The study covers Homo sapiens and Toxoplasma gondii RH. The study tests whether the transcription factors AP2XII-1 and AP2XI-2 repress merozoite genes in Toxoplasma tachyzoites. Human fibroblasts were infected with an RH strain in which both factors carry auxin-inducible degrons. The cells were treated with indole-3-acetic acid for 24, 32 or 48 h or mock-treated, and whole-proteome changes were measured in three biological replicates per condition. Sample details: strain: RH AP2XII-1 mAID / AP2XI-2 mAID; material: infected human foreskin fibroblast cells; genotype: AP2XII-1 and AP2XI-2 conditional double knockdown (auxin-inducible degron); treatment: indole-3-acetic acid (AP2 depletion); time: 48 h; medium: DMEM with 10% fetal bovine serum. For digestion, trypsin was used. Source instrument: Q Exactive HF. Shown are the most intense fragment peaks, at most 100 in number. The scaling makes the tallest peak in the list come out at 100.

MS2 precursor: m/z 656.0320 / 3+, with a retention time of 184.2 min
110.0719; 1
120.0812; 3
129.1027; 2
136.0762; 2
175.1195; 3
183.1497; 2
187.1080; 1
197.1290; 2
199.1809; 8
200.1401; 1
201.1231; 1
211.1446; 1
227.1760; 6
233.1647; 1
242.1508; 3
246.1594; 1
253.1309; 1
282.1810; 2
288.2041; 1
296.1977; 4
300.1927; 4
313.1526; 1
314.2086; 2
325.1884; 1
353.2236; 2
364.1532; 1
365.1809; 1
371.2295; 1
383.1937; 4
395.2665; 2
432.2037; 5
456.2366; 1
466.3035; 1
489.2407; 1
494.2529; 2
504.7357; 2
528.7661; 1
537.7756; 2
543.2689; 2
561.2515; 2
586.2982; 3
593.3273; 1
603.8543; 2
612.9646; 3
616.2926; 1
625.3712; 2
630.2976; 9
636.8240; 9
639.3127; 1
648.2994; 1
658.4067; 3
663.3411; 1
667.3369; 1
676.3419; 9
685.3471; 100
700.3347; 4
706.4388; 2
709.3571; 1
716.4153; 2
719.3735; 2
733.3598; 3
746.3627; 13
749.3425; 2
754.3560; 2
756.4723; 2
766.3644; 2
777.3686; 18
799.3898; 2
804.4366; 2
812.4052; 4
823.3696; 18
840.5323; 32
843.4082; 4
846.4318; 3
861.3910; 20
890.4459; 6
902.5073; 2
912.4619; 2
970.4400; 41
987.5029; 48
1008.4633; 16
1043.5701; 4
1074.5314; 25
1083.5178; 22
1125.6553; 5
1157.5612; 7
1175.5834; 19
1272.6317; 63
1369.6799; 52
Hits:
#1 LISVLAPPTSPIFSSSGHR (almost certain)
Calculated mass: 1965.0684 Da | Matched intensity: 62% | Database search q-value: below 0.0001
Assignments: {"y1": 175.1195, "y4": 456.2366, "y5": 543.2689, "y6": 630.2976, "y7": 777.3686, "y8": 890.4459, "y9": 987.5029, "y9 2+": 494.2529, "y10": 1074.5314, "y10 2+": 537.7756, "y11": 1175.5834, "y12": 1272.6317, "y12 2+": 636.8240, "y13": 1369.6799, "y13 2+": 685.3471, "b2": 227.1760, "b3": 314.2086, "y10-H2O 2+": 528.7661, "y11-H2O": 1157.5612, "y13-H2O 2+": 676.3419, "b3-H2O": 296.1977, "b4-H2O": 395.2665, "a2": 199.1809, "PI-CO internal": 183.1497, "SV internal": 187.1080, "IS internal": 201.1231, "PI internal": 211.1446, "LAP internal": 282.1810, "ISV internal": 300.1927, "SVLA internal": 371.2295, "PPTS internal": 383.1937, "PPTSPI internal": 593.3273, "imm(H)": 110.0719, "imm(F)": 120.0812}